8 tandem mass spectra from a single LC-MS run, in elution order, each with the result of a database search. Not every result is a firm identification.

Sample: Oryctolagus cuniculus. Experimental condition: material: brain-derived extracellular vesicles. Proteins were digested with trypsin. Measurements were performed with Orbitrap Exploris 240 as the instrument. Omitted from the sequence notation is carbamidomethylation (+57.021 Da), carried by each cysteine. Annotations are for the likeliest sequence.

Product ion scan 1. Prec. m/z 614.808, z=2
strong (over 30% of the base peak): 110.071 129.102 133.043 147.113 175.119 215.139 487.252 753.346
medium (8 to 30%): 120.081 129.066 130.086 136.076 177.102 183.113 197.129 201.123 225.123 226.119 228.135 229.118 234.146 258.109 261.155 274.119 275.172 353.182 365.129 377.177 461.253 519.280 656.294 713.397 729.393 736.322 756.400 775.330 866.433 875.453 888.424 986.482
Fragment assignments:
129.102  y(1)-H2O
130.086  y(1)-NH3
147.113  y(1)
215.139  a(2)
225.123  b(2)-H2O
261.155  y(2)
353.182  b(3)-H2O
487.252  y(4)
986.482  y(8)
Candidate: ELQELEPENK (confidence 85%)
Looks chimeric with: GFCLPPHCSR (2+), giving y(1) 175.119, b(3) 365.129, y(5) 656.294, y(6) 753.346, y(7) 866.433

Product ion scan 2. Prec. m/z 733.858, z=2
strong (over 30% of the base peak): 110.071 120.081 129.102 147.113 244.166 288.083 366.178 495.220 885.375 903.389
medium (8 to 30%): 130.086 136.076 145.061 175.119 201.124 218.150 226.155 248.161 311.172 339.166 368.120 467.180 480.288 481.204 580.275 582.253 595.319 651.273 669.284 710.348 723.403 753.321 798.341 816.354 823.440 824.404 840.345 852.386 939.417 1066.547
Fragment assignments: no ion series assigned
Candidate: unassigned
Seems to contain ions of: DLHESSFSLSGSQIDDHVPK (3+), giving y(1) 147.113, y(2) 244.166, b(3) 366.178, b(4) 495.220, b(5) 582.253, y(5) 595.319, b(6) 669.284, y(6) 710.348, b(7) 816.354, b(8) 903.389

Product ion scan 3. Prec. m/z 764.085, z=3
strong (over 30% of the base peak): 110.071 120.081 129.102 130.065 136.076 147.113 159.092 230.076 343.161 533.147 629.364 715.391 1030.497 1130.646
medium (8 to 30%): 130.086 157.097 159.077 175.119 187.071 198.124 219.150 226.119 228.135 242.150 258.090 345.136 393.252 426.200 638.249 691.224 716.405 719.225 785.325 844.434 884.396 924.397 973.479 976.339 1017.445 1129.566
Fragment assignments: no ion series assigned
Candidate: no peptide assigned
Seems to contain ions of: VGTGEPCCDWVGEEGAGHFVK (3+), giving y(1) 147.113, b(2) 157.097, y(3) 393.252, y(7) 715.391, y(8) 844.434, y(9) 973.479, y(10) 1030.497, y(11) 1129.566

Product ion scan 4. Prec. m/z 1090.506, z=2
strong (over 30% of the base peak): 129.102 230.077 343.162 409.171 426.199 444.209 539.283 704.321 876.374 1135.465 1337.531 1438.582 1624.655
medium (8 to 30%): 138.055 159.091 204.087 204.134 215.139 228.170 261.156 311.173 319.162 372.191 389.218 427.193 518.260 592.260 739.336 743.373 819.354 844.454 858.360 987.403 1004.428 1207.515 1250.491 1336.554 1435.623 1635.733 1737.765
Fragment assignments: no ion series assigned
Candidate: no confident match
Seems to contain ions of: DNLTLWTSDMQGDGEEQNK (2+), giving b(2) 230.077, y(2) 261.156, b(3) 343.162, b(4) 444.209, y(4) 518.260, y(6) 704.321, b(6) 743.373, y(8) 876.374, y(9) 1004.428, y(10) 1135.465, y(11) 1250.491, y(12) 1337.531, y(13) 1438.582, y(14) 1624.655

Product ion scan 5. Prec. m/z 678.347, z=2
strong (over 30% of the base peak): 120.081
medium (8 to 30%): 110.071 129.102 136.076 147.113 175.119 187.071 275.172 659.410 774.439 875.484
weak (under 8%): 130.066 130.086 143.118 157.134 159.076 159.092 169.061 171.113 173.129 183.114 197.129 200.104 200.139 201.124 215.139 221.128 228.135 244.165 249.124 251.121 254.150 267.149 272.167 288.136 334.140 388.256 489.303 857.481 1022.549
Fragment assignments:
120.081  Imm-F
129.102  y(1)-H2O
130.086  y(1)-NH3
147.113  y(1)
201.124  a(2)
Candidate: DLASSVMIFSTGK (confidence 25%) / KNHEEEISTLR (confidence 10%)
The evidence is split between these peptides.

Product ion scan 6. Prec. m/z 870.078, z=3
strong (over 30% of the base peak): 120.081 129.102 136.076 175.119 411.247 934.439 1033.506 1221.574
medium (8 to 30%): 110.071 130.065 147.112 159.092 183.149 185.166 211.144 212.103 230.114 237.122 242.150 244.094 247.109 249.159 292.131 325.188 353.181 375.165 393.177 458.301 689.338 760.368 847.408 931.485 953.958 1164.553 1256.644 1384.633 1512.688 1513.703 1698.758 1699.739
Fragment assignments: no ion series assigned
Candidate: unknown

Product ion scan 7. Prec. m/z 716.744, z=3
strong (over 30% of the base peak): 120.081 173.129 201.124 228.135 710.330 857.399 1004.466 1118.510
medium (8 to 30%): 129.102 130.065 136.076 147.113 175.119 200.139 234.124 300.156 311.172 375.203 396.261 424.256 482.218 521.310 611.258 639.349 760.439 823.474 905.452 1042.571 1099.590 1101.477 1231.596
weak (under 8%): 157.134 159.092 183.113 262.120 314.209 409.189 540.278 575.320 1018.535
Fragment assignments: no ion series assigned
Candidate: no confident match
Seems to contain ions of: SIINFFVECFR (2+), giving y(1) 175.119, b(2) 201.124, b(3) 314.209, y(3) 482.218, b(5) 575.320, y(4) 611.258, y(5) 710.330, y(6) 857.399, y(7) 1004.466, y(8) 1118.510, y(9) 1231.596

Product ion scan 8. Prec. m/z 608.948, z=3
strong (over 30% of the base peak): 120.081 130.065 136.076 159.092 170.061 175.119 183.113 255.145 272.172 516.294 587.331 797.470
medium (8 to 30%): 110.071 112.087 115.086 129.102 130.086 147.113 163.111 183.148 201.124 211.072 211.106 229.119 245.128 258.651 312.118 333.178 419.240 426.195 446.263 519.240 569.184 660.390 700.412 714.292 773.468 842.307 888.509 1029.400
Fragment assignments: no ion series assigned
Candidate: none found